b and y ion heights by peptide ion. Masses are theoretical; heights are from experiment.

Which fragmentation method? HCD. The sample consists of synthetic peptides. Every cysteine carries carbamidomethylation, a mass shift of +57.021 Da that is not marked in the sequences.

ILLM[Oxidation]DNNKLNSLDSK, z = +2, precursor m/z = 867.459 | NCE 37
147.113 [29%] [y1]; 227.175 [100%] [b2]; 234.145 [93%] [y2]
340.259 [15%] [b3]; 349.172 [42%] [y3]; 462.256 [13%] [y4]
549.288 [25%] [y5]; 566.801 [3%] [y10(2+)]; 602.322 [3%] [b5]
624.315 [5%] [y11(2+)]; 663.331 [40%] [y6]; 697.833 [7%] [y12(2+)]
754.375 [6%] [y13(2+)]; 776.415 [36%] [y7]; 810.917 [3%] [y14(2+)]
830.408 [3%] [b7]; 904.510 [15%] [y8]; 1018.553 [10%] [y9]
1132.596 [11%] [y10]; 1185.630 [2%] [b10]; 1247.623 [17%] [y11]
1394.658 [3%] [y12]

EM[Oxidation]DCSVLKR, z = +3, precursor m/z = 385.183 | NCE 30
175.119 [49%] [y1]; 208.653 [11%] [y3(2+)]; 258.187 [6%] [y4(2+)]
277.085 [1%] [b2]; 301.703 [20%] [y5(2+)]; 303.214 [47%] [y2]
381.718 [60%] [y6(2+)]; 416.298 [100%] [y3]; 439.232 [94%] [y7(2+)]
512.749 [4%] [y8(2+)]; 515.366 [37%] [y4]; 602.398 [83%] [y5]
762.429 [5%] [y6]; 877.456 [1%] [y7]

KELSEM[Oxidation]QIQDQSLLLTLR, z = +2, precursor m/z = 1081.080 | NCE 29
175.119 [30%] [y1]; 258.145 [7%] [b2]; 288.203 [15%] [y2]
371.229 [25%] [b3]; 389.251 [54%] [y3]; 458.261 [6%] [b4]
502.335 [42%] [y4]; 587.304 [20%] [b5]; 615.419 [32%] [y5]
728.503 [12%] [y6]; 734.339 [6%] [b6]; 815.535 [24%] [y7]
862.398 [16%] [b7]; 943.594 [57%] [y8]; 952.512 [9%] [y16(2+)]
975.482 [31%] [b8]; 1058.620 [41%] [y9]; 1103.540 [14%] [b9]
1186.679 [100%] [y10]; 1218.567 [27%] [b10]; 1299.763 [41%] [y11]
1427.822 [32%] [y12]; 1574.857 [20%] [y13]; 1659.826 [10%] [b14]
1703.900 [8%] [y14]; 1772.910 [9%] [b15]; 1790.932 [15%] [y15]

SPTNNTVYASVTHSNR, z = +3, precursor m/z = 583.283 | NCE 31
175.119 [8%] [y1]; 185.092 [34%] [b2]; 257.130 [20%] [y4(2+)]
286.140 [10%] [b3]; 289.162 [6%] [y2]; 307.654 [30%] [y5(2+)]
357.188 [11%] [y6(2+)]; 376.194 [40%] [y3]; 400.183 [8%] [b4]
400.704 [22%] [y7(2+)]; 436.223 [22%] [y8(2+)]; 513.253 [60%] [y4]
517.754 [55%] [y9(2+)]; 567.289 [25%] [y10(2+)]; 614.300 [100%] [y5]
617.812 [23%] [y11(2+)]; 674.834 [17%] [y12(2+)]; 713.369 [24%] [y6]
714.342 [23%] [b7]; 731.855 [21%] [y13(2+)]; 782.379 [29%] [y14(2+)]
787.366 [4%] [b15(2+)]; 800.401 [51%] [y7]; 830.906 [2%] [y15(2+)]
871.438 [50%] [y8]; 877.405 [5%] [b8]; 948.442 [4%] [b9]
1034.501 [51%] [y9]; 1133.570 [11%] [y10]; 1234.617 [4%] [y11]

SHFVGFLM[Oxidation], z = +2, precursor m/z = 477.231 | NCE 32
166.053 [100%] [y1]; 225.098 [30%] [b2]; 279.137 [16%] [y2]
372.167 [32%] [b3]; 426.206 [1%] [y3]; 471.235 [8%] [b4]
483.227 [1%] [y4]; 528.257 [20%] [b5]; 675.325 [36%] [b6]
729.364 [1%] [y6]; 788.409 [9%] [b7]

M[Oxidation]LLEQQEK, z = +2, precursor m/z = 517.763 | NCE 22
147.113 [14%] [y1]; 261.127 [100%] [b2]; 266.640 [1%] [y4(2+)]
276.155 [10%] [y2]; 331.161 [1%] [y5(2+)]; 374.211 [62%] [b3]
387.703 [6%] [y6(2+)]; 404.214 [11%] [y3]; 444.245 [1%] [y7(2+)]
503.253 [13%] [b4]; 532.273 [25%] [y4]; 631.312 [3%] [b5]
661.315 [68%] [y5]; 759.371 [3%] [b6]; 774.399 [97%] [y6]
887.483 [9%] [y7]; 888.413 [5%] [b7]

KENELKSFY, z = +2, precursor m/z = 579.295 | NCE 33
182.081 [94%] [y1]; 258.145 [27%] [b2]; 329.150 [97%] [y2]
372.188 [17%] [b3]; 415.224 [22%] [b7(2+)]; 416.182 [11%] [y3]
488.759 [53%] [b8(2+)]; 501.230 [36%] [b4]; 544.277 [64%] [y4]
614.314 [100%] [b5]; 657.361 [41%] [y5]; 742.409 [100%] [b6]
786.403 [24%] [y6]; 829.441 [50%] [b7]; 900.446 [50%] [y7]
976.510 [24%] [b8]; 1029.489 [44%] [y8]

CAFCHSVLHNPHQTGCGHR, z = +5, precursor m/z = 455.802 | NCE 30
175.119 [100%] [y1]; 232.075 [28%] [b2]; 265.119 [52%] [y4(2+)]
293.629 [12%] [y5(2+)]; 312.178 [13%] [y2]; 318.144 [7%] [y8(3+)]
369.199 [65%] [y3]; 379.143 [12%] [b3]; 382.136 [8%] [b6(2+)]
408.182 [7%] [y7(2+)]; 434.195 [14%] [y11(3+)]; 471.890 [10%] [y12(3+)]
476.712 [56%] [y8(2+)]; 525.238 [62%] [y9(2+)]; 529.230 [38%] [y4]
530.235 [13%] [b13(3+)]; 579.610 [12%] [y15(3+)]; 582.260 [28%] [y10(2+)]
586.251 [74%] [y5]; 650.789 [47%] [y11(2+)]; 687.299 [91%] [y6]
707.331 [11%] [y12(2+)]; 815.358 [58%] [y7]; 975.418 [10%] [b8]
1049.469 [13%] [y9]

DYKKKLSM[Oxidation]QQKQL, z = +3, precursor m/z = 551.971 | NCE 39
132.102 [100%] [y1]; 260.160 [56%] [y2]; 279.098 [33%] [b2]
388.255 [43%] [y3]; 388.737 [24%] [b6(2+)]; 407.193 [14%] [b3]
432.253 [23%] [b7(2+)]; 496.266 [26%] [y8(2+)]; 505.771 [21%] [b8(2+)]
535.287 [25%] [b4]; 560.313 [16%] [y9(2+)]; 569.800 [40%] [b9(2+)]
624.361 [26%] [y10(2+)]; 633.829 [57%] [b10(2+)]; 663.382 [24%] [b5]
688.408 [20%] [y11(2+)]; 697.877 [40%] [b11(2+)]; 761.906 [9%] [b12(2+)]
776.466 [43%] [b6]; 863.499 [12%] [b7]; 1010.534 [10%] [b8]
1138.593 [8%] [b9]